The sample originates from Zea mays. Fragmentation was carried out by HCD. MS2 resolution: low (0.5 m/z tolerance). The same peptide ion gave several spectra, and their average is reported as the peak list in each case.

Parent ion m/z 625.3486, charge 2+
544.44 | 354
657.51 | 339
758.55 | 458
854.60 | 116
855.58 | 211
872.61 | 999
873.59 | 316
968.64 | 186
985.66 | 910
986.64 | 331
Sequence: TYLNTLQQLR (99%)
What each peak is: 544.44: y4, 657.51: y5, 758.55: y6, 854.60: y7-H2O, 855.58: y7-NH3, 872.61: y7, 873.59: y7 isotope, 968.64: y8-NH3, 985.66: y8, 986.64: y8 isotope